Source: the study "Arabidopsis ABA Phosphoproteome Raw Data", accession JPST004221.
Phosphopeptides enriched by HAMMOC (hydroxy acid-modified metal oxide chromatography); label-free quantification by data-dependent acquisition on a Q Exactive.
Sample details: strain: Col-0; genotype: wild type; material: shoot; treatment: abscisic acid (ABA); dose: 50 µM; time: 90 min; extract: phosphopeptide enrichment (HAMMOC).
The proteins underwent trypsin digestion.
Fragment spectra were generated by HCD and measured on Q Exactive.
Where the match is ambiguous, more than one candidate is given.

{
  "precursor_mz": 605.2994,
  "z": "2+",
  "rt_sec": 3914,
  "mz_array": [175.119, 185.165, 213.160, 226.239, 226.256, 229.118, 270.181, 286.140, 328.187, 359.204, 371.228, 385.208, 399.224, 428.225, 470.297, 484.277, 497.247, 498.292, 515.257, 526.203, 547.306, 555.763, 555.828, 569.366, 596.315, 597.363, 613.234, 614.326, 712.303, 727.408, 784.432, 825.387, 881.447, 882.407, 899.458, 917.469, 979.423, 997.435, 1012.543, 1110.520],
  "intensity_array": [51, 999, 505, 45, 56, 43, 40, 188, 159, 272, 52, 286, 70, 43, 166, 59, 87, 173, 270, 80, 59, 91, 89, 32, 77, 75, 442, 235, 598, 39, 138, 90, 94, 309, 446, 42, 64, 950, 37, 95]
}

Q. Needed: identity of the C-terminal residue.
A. Arginine, symbol R.

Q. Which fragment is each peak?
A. {"y(1)": 175.119, "y(3)": 359.204, "y(4)": 526.203, "y(5)": 613.234, "y(6)": 712.303, "y(7)": 825.387, "y(8)": 882.407, "y(9)": 997.435, "y(10)": 1110.520, "y(10)++": 555.763, "b(2)": 213.160, "b(3)": 328.187, "b(4)": 385.208, "b(5)": 498.292, "b(6)": 597.363, "y(4)-H3PO4": 428.225, "y(5)-H3PO4": 515.257, "y(6)-H3PO4": 614.326, "y(7)-H3PO4": 727.408, "y(8)-H3PO4": 784.432, "y(9)-H3PO4": 899.458, "y(9)-H2O": 979.423, "y(10)-H3PO4": 1012.543, "a(2)": 185.165, "a(5)": 470.297, "a(6)": 569.366, "internal LD": 229.118, "internal GLV": 270.181, "internal LDG": 286.140, "internal LDGL": 399.224}

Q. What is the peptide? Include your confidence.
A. VLDGLVSS[Phospho]PSR (confident)